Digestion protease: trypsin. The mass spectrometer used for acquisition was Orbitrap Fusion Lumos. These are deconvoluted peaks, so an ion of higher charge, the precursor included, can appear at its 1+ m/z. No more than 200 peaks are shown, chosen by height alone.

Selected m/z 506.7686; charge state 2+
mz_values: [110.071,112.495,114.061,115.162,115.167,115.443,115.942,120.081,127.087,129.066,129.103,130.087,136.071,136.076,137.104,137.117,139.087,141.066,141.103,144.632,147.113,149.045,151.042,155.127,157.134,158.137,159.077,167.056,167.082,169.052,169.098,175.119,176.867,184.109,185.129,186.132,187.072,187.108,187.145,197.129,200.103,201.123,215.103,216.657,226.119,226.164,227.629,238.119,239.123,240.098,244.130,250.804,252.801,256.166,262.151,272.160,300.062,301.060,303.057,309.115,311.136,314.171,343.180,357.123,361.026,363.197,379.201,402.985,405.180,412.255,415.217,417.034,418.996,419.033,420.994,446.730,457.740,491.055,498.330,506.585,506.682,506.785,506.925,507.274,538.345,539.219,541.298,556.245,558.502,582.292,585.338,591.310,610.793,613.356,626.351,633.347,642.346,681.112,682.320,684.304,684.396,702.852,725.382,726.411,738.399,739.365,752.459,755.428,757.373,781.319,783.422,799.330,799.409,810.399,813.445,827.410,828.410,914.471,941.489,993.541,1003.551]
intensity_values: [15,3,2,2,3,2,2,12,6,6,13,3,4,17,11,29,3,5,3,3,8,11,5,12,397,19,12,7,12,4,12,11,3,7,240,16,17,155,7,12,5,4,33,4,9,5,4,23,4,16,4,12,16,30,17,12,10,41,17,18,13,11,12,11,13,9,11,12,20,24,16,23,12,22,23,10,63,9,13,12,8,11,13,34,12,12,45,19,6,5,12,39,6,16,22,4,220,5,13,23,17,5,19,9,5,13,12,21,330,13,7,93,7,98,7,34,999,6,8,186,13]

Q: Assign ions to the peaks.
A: y3 at 412.255 | y4 at 541.298 | y5 at 642.346 | y6 at 757.373 | y8 at 941.489 | b2 at 185.129 | b3 at 256.166 | b8 at 828.410 | y4-18^2 at 262.151 | y6-18 at 739.365 | b8-18 at 810.399 | a2 at 157.134 | internal-AD-28 at 159.077 | internal-AD at 187.072 | a2+i at 158.137 | b2+i at 186.132

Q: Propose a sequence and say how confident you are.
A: ALADTENLR[Label:13C(6)15N(4)]
Estimated confidence: 0.99
Could also be: n/a

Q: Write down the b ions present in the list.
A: b2, b3 and b8.

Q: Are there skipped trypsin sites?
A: No site was missed.

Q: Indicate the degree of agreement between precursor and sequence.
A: The m/z calculates to 506.7685, so the error is +0.2 ppm.